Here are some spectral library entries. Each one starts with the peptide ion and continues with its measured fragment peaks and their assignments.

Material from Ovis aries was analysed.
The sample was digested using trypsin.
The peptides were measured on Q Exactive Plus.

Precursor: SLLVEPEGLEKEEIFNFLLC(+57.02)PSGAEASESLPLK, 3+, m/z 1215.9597
261.159 → 4 "IF internal"
262.119 → 10 "FN internal"
269.186 → 5
314.207 → 41 "b3"
342.202 → 6 "LVE internal"
357.249 → 35 "y3"
375.203 → 5 "IFN internal"
385.280 → 4 "a4"
409.187 → 5 "FNF internal"
413.276 → 14 "b4"
442.193 → 7 "PSGAE internal"
443.251 → 5
470.336 → 6 "y4"
513.229 → 6 "PSGAEA internal"
514.323 → 5 "a5"
526.252 → 7 "PEGLE internal"
542.319 → 12 "b5"
557.367 → 8 "y5"
643.333 → 7 "y13++"
686.405 → 5 "y6"
723.353 → 6 "y14++"
729.305 → 5
773.444 → 9 "y7"
798.326 → 6
816.337 → 5
844.480 → 12 "y8"
893.403 → 5
901.427 → 5
911.411 → 11
912.421 → 13
929.426 → 8
973.519 → 9 "y9"
988.003 → 5 "b17++"
1025.515 → 14
1044.548 → 5 "y10"
1071.437 → 5
1089.463 → 5
1101.578 → 14 "y11"
1154.560 → 5
1172.577 → 10 "b20-NH3++"
1173.595 → 6
1188.606 → 12 "y12"
1253.618 → 4
1267.647 → 5 "y13-H2O"
1268.660 → 6 "y13-H2O isotope"
1285.664 → 100 "y13"
1415.695 → 6
1427.689 → 5 "y14-H2O"
1428.676 → 6 "y14-NH3"
1433.701 → 16
1445.696 → 45 "y14"
1453.745 → 10 "b13"
1454.721 → 7
1546.774 → 11
1558.779 → 24 "y15"
1562.759 → 5
1566.819 → 8 "b14"
1567.841 → 9
1568.809 → 6
1659.870 → 8
1660.852 → 6
1671.863 → 9 "y16"
1819.905 → 6
1828.924 → 5
Confidence: almost certain

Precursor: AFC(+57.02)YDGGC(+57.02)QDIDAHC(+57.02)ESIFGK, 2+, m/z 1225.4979
186.076 → 31
191.118 → 29 "a2"
204.087 → 78
204.134 → 49 "y2"
219.113 → 21 "b2"
236.138 → 8
275.081 → 10 "GGC(+57.02) internal"
288.134 → 22
289.097 → 8 "C(+57.02)Q internal"
296.106 → 35 "C(+57.02)Y-CO internal"
308.106 → 8 "FC(+57.02) internal"
324.101 → 15 "C(+57.02)Y internal"
351.154 → 9
351.202 → 100 "y3"
366.140 → 33
379.143 → 66 "b3"
404.122 → 9 "C(+57.02)QD internal"
439.128 → 51 "C(+57.02)YD internal"
464.288 → 11 "y4"
472.185 → 10
551.319 → 33 "y5"
567.194 → 8
586.203 → 9
627.254 → 9
657.236 → 10 "b5"
680.375 → 22
682.222 → 10
700.236 → 15
795.307 → 19
813.312 → 20
840.393 → 54 "y7"
928.348 → 10
977.450 → 50 "y8"
1048.488 → 56 "y9"
1069.391 → 9
1145.501 → 10 "y10-H2O"
1150.645 → 8
1163.511 → 43 "y10"
1165.512 → 11
1243.452 → 11
1276.595 → 29 "y11"
1278.574 → 8
1330.487 → 10
1391.634 → 24 "y12"
1392.603 → 16
1393.633 → 10
1502.654 → 11 "y13-NH3"
1503.657 → 14 "y13-NH3 isotope"
1519.722 → 9
1548.682 → 9
1590.607 → 13
1610.594 → 12 "b14"
1679.712 → 20 "y14"
1680.695 → 13
1736.772 → 21
1737.742 → 10
1793.759 → 40 "y16"
1892.768 → 9
1899.693 → 9
1908.829 → 23
1909.804 → 26
1987.715 → 11
2071.849 → 13 "y18"
2108.976 → 17
Confidence: almost certain

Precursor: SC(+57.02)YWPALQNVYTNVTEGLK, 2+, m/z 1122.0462
155.081 → 22
159.091 → 33 "W immonium"
169.097 → 23
169.133 → 80
175.119 → 30
183.149 → 64
197.129 → 61
204.086 → 23
211.144 → 47
212.103 → 23
217.133 → 18
226.118 → 31
233.163 → 21
248.069 → 100 "b2"
254.150 → 31
256.129 → 23
258.146 → 22
294.182 → 30
302.172 → 19
312.193 → 30
320.124 → 88
323.208 → 39
325.223 → 18
339.203 → 46
347.186 → 18
350.150 → 20
351.203 → 35
355.161 → 35
411.133 → 50 "b3"
434.240 → 21
494.293 → 29
505.281 → 21
547.309 → 22 "y5"
564.292 → 23
588.311 → 25
606.330 → 22
623.354 → 22
688.362 → 80
729.383 → 18
760.414 → 35 "y7"
764.393 → 28
832.345 → 18
861.462 → 43 "y8"
921.612 → 38
943.487 → 45
947.387 → 18
989.505 → 28 "y17-H2O++"
1024.524 → 55 "y9"
1178.545 → 32
1237.645 → 35 "y11"
1238.628 → 24
1315.665 → 31
1318.686 → 25
1365.696 → 33 "y12"
1444.705 → 44
1499.706 → 19
1550.777 → 22
1577.768 → 20
1646.876 → 71 "y15"
1670.790 → 40
1672.827 → 31
1699.665 → 20
1805.856 → 47
1806.822 → 50
Confidence: almost certain

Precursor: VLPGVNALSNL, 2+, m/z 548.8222
84.045 → 3
84.081 → 4
86.097 → 100 "L/I immonium"
87.056 → 7 "N immonium"
102.055 → 2
110.071 → 5
120.081 → 17
129.102 → 5
132.102 → 9 "y1"
136.075 → 5
147.113 → 3
155.081 → 8
159.092 → 3
166.086 → 3
173.128 → 3
175.118 → 2
185.129 → 3
185.165 → 34 "a2"
186.087 → 3
187.108 → 2
191.117 → 4
201.124 → 5
202.082 → 9
212.091 → 4
213.159 → 10 "b2"
219.113 → 4
219.149 → 3
221.128 → 3
226.154 → 4
228.134 → 2 "y2-H2O"
229.118 → 10 "y2-NH3"
246.145 → 7 "y2"
254.150 → 10 "PGV internal"
270.145 → 13
271.143 → 3
271.177 → 2
299.172 → 6 "NAL internal"
300.153 → 4
316.148 → 5 "y3-NH3"
323.135 → 2
333.173 → 3 "y3"
351.166 → 3
353.217 → 3
362.169 → 2
363.173 → 3
368.193 → 14 "PGVN internal"
394.208 → 5
411.234 → 7
422.202 → 11
439.230 → 28 "PGVNA internal"
491.222 → 4
507.293 → 4
524.320 → 8
535.286 → 4
552.313 → 11 "PGVNAL internal"
621.336 → 3
622.319 → 3
639.349 → 3
651.378 → 2 "b7"
736.362 → 3
737.354 → 2
753.393 → 4
754.373 → 10
884.481 → 2 "y9"
Confidence: almost certain